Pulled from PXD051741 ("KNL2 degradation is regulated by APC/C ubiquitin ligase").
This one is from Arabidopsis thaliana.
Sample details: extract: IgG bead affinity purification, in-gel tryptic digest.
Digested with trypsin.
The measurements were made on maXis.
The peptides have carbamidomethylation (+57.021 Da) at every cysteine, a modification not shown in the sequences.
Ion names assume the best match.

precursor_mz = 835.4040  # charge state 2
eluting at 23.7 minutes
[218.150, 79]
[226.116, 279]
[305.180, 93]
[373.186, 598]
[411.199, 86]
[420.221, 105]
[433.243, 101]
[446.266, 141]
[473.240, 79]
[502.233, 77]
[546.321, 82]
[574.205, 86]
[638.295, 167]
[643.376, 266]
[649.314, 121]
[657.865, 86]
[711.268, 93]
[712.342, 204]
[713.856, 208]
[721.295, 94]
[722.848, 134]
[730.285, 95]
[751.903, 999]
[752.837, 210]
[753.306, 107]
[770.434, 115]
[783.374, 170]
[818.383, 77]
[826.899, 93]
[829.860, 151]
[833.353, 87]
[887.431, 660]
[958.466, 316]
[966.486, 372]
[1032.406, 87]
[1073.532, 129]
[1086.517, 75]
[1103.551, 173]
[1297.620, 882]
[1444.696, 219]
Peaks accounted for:
y4	420.221
y8	887.431
y9	958.466
y10	1086.517
y12	1297.620
y12++	649.314
y13	1444.696
y13++	722.848
b2	226.116
b3	373.186
b6	712.342
b7	783.374
precursor-NH3++	826.899
int PNQA	411.199
Top candidate: PQFPNQAPNQQSTGR
P(correct): 0.90
Alternative assignments: none in contention
Modifications: none | Chemical formula: C70H108N24O24 | Calculated mass: 1668.7968 Da | Intensity explained: 48%